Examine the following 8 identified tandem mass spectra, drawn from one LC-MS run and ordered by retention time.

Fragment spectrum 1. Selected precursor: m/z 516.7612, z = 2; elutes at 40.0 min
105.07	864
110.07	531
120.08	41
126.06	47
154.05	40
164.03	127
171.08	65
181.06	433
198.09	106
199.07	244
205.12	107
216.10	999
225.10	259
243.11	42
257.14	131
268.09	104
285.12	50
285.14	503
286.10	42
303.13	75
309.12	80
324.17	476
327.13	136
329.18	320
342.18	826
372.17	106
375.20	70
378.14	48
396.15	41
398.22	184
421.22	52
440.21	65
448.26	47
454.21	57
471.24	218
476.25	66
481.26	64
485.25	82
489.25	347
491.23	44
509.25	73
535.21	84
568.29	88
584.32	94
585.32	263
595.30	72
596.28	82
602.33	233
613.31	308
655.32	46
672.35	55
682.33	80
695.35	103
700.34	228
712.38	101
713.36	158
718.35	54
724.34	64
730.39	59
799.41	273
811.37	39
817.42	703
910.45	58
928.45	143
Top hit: SQSQLFHSV
Probability: 0.99
Formula: C45H69N13O15 | Intensity explained: 65% | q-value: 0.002 | Stretches of unproven order: S1-Q2, S8-V9
Identified fragments:
- imm H, 110.07
- imm F, 120.08
- b2-H2O, 198.09
- b2-NH3, 199.07
- y2, 205.12
- b2, 216.10
- int. HS, 225.10
- int. FH-CO, 257.14
- b3-H2O, 285.12
- int. FH, 285.14
- b3-NH3, 286.10
- b3, 303.13
- y3-H2O, 324.17
- int. SQL, 329.18
- y3, 342.18
- int. FHS, 372.17
- int. LFH, 398.22
- y4-H2O, 471.24
- int. SQLF, 476.25
- int. LFHS, 485.25
- y4, 489.25
- y5-H2O, 584.32
- y5, 602.33
- y6-H2O, 712.38
- y6-NH3, 713.36
- y6, 730.39
- y7-H2O, 799.41
- b7-NH3, 811.37
- y7, 817.42
- y8-NH3, 928.45

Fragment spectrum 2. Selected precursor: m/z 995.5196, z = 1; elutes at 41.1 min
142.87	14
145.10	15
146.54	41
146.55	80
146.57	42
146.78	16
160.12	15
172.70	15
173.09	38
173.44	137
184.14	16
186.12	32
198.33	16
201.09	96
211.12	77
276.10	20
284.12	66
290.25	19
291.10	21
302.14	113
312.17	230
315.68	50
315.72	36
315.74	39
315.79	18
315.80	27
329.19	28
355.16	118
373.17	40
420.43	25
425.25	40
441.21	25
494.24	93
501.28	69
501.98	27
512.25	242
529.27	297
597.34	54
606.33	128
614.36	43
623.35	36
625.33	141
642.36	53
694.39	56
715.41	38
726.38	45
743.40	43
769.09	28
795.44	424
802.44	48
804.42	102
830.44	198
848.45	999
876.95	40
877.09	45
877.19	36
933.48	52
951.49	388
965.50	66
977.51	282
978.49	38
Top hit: AETARLTSF
Probability: 0.99
Formula: C43H70N12O15 | Intensity explained: 46% | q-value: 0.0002 | Stretches of unproven order: A1-E2
Identified fragments:
- a2, 173.09
- b2, 201.09
- b3, 302.14
- int. TAR, 329.19
- b4-H2O, 355.16
- b4, 373.17
- a5, 501.28
- b5-NH3, 512.25
- b5, 529.27
- y5-NH3, 606.33
- a6, 614.36
- y5, 623.35
- b6-NH3, 625.33
- b6, 642.36
- y6, 694.39
- a7, 715.41
- b7-NH3, 726.38
- b7, 743.40
- y7, 795.44
- a8, 802.44
- b8, 830.44
- precursor-H2O, 977.51
- precursor-NH3, 978.49

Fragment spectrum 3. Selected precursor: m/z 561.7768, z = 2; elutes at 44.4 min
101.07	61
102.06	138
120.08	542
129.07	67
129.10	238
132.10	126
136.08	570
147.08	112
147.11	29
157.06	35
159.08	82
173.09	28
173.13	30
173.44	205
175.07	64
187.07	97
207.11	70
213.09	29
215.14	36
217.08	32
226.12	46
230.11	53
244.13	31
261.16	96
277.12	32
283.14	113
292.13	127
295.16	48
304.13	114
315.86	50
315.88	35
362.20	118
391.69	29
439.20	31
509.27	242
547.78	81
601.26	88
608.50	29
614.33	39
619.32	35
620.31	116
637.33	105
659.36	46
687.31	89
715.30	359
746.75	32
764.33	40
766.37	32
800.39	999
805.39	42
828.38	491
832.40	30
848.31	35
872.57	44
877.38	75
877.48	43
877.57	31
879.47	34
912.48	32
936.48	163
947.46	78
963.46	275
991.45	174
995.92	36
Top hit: GEEERNLYI
Probability: 0.98
Formula: C48H75N13O18 | Intensity explained: 51% | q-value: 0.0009 | Stretches of unproven order: G1-E2, E3-R5
Identified fragments:
- imm E, 102.06
- y1, 132.10
- imm Y, 136.08
- a2, 159.08
- b2, 187.07
- b5-H2O++, 292.13
- y2, 295.16
- b5, 601.26
- a6, 687.31
- b6, 715.30
- a7, 800.39
- b7, 828.38
- y7, 936.48
- a8, 963.46
- b8, 991.45

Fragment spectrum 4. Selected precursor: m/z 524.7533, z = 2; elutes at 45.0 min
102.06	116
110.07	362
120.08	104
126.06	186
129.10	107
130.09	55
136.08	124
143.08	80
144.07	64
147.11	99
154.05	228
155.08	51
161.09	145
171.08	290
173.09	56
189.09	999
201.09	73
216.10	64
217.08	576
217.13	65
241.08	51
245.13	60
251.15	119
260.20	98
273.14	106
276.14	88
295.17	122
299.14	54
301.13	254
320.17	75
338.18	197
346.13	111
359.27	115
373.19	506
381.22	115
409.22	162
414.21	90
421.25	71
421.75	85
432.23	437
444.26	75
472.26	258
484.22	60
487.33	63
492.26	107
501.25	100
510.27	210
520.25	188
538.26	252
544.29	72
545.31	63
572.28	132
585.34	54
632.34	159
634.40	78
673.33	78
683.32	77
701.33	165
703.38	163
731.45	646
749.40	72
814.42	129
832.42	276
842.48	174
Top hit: SEEASLHYI
Probability: 0.99
Formula: C46H69N11O17 | Intensity explained: 41% | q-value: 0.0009 | Stretches of unproven order: S1-E2, Y8-I9
Identified fragments:
- imm E, 102.06
- imm H, 110.07
- imm Y, 136.08
- a2, 189.09
- b2, 217.08
- y2, 295.17
- int. SLH-H2O, 320.17
- int. SLH, 338.18
- b3, 346.13
- int. ASLH, 409.22
- y3-H2O, 414.21
- y3, 432.23
- int. SLHY, 501.25
- y4, 545.31
- y5, 632.34
- y6, 703.38
- y7-H2O, 814.42
- y7, 832.42
Probable co-eluting peptide: TSQPFQVLK, 2+, precursor 524.30. Ions: y1 147.11, y2 260.20, y3 359.27, y4 487.33, y5 634.40, y6 731.45

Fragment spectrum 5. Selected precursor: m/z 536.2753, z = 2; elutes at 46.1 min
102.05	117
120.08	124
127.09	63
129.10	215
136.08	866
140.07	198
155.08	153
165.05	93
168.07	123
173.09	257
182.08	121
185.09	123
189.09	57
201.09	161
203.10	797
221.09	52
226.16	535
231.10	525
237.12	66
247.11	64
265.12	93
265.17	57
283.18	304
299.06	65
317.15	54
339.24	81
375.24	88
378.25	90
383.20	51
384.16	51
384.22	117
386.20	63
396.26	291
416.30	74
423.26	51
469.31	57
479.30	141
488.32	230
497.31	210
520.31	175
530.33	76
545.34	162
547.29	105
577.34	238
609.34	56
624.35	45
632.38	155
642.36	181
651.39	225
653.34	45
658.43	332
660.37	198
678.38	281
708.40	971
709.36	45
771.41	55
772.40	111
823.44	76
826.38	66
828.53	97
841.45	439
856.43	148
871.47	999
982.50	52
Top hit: TEYTGPKLY
Probability: 0.99
Formula: C50H74N10O16 | Intensity explained: 38% | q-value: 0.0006 | Stretches of unproven order: T1-E2, K7-L8
Identified fragments:
- imm E, 102.05
- imm Y, 136.08
- y1, 182.08
- a2, 203.10
- b2, 231.10
- int. GPK, 283.18
- int. PKL, 339.24
- int. TGPK, 384.22
- int. GPKL, 396.26
- y3, 423.26
- y4, 520.31
- y5, 577.34
- y6-H2O, 660.37
- y6, 678.38
- y7-H2O, 823.44
- y7, 841.45

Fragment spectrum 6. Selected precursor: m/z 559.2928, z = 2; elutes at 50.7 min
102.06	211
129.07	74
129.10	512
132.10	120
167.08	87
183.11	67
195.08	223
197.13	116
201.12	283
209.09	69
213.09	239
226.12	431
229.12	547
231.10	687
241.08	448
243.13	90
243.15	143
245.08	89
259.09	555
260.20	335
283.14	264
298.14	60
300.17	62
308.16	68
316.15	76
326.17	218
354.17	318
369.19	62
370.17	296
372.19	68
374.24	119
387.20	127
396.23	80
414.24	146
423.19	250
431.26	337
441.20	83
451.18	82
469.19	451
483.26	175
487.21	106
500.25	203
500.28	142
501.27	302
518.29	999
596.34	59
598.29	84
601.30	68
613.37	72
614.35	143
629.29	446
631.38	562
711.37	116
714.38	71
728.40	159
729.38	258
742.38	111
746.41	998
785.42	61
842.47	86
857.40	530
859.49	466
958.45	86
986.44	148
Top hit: EEIDLSGNKL
Probability: 0.99
Formula: C47H80N12O19 | Intensity explained: 63% | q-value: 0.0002 | Stretches of unproven order: none
Identified fragments:
- a1, 102.06
- y1, 132.10
- int. LS-H2O, 183.11
- int. LS, 201.12
- int. ID, 229.12
- a2, 231.10
- b2-H2O, 241.08
- int. EI, 243.13
- int. NK, 243.15
- b2, 259.09
- y2, 260.20
- int. DLS-H2O, 298.14
- int. GNK, 300.17
- int. DLS, 316.15
- b3-H2O, 354.17
- int. LSGN, 372.19
- y3, 374.24
- int. SGNK, 387.20
- y4-NH3, 414.24
- y4, 431.26
- b4-H2O, 469.19
- y5-H2O, 500.28
- y5-NH3, 501.27
- y5, 518.29
- y6-H2O, 613.37
- y6-NH3, 614.35
- y6, 631.38
- y7-H2O, 728.40
- y7-NH3, 729.38
- y7, 746.41
- y8-NH3, 842.47
- y8, 859.49
Probable co-eluting peptide: REVDEIDEI, 2+, precursor 559.27. Ions: b4 500.25, b5 629.29, b6 742.38, b7 857.40, b8 986.44

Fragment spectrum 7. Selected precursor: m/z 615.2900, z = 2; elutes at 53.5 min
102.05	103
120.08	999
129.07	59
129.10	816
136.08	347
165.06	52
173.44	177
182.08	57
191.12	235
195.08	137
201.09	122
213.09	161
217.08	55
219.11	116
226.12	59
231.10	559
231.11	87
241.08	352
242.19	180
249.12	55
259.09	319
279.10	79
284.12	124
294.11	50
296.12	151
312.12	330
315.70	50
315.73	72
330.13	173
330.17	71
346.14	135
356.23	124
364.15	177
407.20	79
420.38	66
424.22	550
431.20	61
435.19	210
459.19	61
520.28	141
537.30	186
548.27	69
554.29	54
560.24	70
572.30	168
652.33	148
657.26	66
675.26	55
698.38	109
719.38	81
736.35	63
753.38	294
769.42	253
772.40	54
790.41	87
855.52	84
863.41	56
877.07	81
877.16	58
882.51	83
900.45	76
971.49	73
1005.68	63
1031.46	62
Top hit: EEAFTDIKNY
Probability: 0.99
Formula: C55H80N12O20 | Intensity explained: 67% | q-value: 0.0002 | Stretches of unproven order: none
Identified fragments:
- a1, 102.05
- imm F, 120.08
- imm Y, 136.08
- y1, 182.08
- int. AF-CO, 191.12
- int. EA, 201.09
- int. TD, 217.08
- int. AF, 219.11
- a2, 231.10
- int. FT-H2O, 231.11
- b2-H2O, 241.08
- int. IK, 242.19
- int. FT, 249.12
- b2, 259.09
- y2-NH3, 279.10
- y2, 296.12
- b3-H2O, 312.12
- b3, 330.13
- int. TDI, 330.17
- int. FTD-H2O, 346.14
- int. IKN, 356.23
- int. FTD, 364.15
- y3-NH3, 407.20
- y3, 424.22
- int. AFTD, 435.19
- b4-H2O, 459.19
- y4-NH3, 520.28
- y4, 537.30
- b5-H2O, 560.24
- y5, 652.33
- b6-H2O, 675.26
- y6-NH3, 736.35
- y6, 753.38
- y7, 900.45
- y8, 971.49

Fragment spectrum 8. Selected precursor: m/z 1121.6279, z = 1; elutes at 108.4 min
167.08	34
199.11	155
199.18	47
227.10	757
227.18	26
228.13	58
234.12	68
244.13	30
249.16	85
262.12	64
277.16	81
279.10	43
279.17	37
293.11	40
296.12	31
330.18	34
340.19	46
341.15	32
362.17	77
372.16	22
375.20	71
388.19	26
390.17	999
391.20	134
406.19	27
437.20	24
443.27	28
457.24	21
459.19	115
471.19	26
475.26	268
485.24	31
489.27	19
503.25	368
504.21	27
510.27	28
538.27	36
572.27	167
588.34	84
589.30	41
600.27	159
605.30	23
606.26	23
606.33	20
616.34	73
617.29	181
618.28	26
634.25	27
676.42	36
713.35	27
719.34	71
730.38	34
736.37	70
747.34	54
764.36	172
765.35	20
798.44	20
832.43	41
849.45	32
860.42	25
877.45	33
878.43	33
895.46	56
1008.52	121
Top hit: LIPEYLNFI
Probability: 0.90
Formula: C56H84N10O14 | Intensity explained: 8% | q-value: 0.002 | Stretches of unproven order: P3-Y5, L6-N7, F8-I9
Identified fragments:
- a2, 199.18
- b2, 227.18
- y2, 279.17
- y3-H2O, 375.20
- y4-NH3, 489.27
- a5, 588.34
- b5, 616.34
- y7-H2O, 877.45
- y7-NH3, 878.43
- y7, 895.46

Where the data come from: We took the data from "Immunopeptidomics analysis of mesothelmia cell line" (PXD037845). Organism: Homo sapiens. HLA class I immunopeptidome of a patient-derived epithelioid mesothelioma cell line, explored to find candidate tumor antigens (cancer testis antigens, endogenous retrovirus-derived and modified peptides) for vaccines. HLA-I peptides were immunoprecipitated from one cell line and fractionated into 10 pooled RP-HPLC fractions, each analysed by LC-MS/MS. No digest: the peptides were measured without adding a protease. Mass spectrometer used: Orbitrap Fusion.